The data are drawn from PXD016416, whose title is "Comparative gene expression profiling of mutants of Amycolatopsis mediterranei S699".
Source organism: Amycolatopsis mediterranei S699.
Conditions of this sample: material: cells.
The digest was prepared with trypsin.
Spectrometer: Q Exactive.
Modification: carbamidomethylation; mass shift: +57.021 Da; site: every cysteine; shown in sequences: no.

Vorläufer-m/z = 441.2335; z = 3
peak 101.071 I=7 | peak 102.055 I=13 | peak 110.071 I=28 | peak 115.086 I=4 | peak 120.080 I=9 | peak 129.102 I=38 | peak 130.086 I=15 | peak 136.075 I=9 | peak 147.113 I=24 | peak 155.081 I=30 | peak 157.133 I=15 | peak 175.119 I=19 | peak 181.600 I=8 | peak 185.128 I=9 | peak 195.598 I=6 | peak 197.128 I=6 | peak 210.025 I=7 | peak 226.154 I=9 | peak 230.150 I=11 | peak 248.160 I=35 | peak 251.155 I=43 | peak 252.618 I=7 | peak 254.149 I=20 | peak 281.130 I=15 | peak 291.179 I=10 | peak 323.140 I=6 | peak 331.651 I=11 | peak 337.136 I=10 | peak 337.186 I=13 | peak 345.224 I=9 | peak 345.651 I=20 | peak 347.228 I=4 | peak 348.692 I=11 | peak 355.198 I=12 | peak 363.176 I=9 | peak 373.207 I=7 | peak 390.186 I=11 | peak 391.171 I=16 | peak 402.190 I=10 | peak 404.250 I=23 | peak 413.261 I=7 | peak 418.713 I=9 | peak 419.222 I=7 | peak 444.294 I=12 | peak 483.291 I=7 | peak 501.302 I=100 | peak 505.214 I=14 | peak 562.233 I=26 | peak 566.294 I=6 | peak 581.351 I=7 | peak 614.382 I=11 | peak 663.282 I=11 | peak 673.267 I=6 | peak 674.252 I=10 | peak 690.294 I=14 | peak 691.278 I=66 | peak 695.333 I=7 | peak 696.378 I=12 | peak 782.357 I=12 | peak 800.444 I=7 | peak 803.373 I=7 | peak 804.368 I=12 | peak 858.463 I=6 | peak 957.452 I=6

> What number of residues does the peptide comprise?
13 amino acid residues.

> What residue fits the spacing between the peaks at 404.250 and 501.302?
The gap comes to 97.052. The residue that fits is proline (P), residue mass 97.053.

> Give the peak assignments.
{"a(1)": 101.071, "immonium E": 102.055, "immonium H": 110.071, "y(1)-H2O": 129.102, "y(1)-NH3": 130.086, "y(1)": 147.113, "internal-PG": 155.081, "b(4)-H2O 2+": 195.598, "y(2)-H2O": 230.150, "y(2)": 248.160, "y(5) 2+": 251.155, "b(5)-H2O 2+": 252.618, "internal-PGV": 254.149, "b(6)-H2O 2+": 281.130, "b(7)-H2O 2+": 345.651, "y(3)": 347.228, "internal-PGVT": 355.198, "b(4)-H2O": 390.186, "b(4)-NH3": 391.171, "b(8)-H2O 2+": 402.190, "y(4)": 404.250, "y(5)-H2O": 483.291, "y(5)": 501.302, "b(5)-NH3": 505.214, "b(6)-NH3": 562.233, "y(6)": 614.382, "b(7)-H2O": 690.294, "b(7)-NH3": 691.278, "y(8)": 800.444, "b(8)-H2O": 803.373, "b(8)-NH3": 804.368, "b(10)-H2O": 957.452}

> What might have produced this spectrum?
QAAHNGELPGVTK
Probability correct: 0.99
Not ruled out: none close